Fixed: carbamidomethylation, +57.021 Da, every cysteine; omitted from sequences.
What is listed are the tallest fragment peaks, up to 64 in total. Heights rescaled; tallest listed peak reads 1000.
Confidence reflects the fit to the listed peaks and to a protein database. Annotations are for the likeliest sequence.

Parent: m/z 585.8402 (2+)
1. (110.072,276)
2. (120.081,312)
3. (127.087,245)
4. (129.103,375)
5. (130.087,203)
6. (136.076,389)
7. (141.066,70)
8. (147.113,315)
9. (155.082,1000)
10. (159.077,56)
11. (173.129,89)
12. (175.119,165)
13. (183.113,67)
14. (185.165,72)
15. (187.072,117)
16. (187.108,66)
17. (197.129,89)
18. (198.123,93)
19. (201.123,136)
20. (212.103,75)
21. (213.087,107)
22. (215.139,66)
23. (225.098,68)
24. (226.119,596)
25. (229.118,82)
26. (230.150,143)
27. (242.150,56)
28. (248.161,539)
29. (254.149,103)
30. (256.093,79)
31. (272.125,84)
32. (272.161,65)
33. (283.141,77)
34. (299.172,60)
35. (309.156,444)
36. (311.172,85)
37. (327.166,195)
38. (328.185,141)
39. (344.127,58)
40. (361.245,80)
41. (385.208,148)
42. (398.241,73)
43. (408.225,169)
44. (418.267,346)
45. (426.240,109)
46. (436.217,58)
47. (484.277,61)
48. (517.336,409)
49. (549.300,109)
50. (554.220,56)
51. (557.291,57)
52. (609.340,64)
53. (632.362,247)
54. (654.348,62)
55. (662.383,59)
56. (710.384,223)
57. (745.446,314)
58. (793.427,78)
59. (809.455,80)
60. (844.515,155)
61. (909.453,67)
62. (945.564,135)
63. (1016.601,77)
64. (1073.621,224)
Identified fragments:
y1 +K: 147.11
y2 +T: 248.16
y3 +I: 361.25
y4 +G: 418.27
y5 +V: 517.34
y6 +D: 632.36
y7 +I: 745.45
y8 +V: 844.52
y9 +T: 945.56
y10 +A: 1016.60
y11 +G: 1073.62
b2 +PG: 155.08
b3 +A: 226.12
b4 +T: 327.17
b7 +VID: 654.35
y1-H2O: 129.10
y1-NH3: 130.09
y2-H2O: 230.15
b4-H2O: 309.16
b5-H2O: 408.23
a2: 127.09
a3: 198.12
a4: 299.17
TV-CO internal: 173.13
TV-H2O internal: 183.11
IT-H2O internal: 197.13
TV internal: 201.12
IT internal: 215.14
ID internal: 229.12
ATV-H2O internal: 254.15
DVG internal: 272.13
ATV internal: 272.16
VID internal: 328.19
IDVG internal: 385.21
Plausible peptides: {"PGATVIDVGITK": "99%"}
Mass error: +0.2 ppm
Matched intensity: 70%
Backbone bonds with an ion: 11 of 11
Taxon: Spodoptera frugiperda
Order not shown by the fragments: none

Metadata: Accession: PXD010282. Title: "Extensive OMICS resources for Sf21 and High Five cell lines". The study's record names Spodoptera frugiperda and Trichoplusia ni. Sample conditions: strain: Sf21; material: cells; extract: tryptic peptides, high pH reversed-phase prefractionated; method: MaxQuant Andromeda peak list, HCD FTMS. Digestion was done with trypsin. Fragment m/z values are singly charged equivalents where a charge could be assigned, and as recorded otherwise.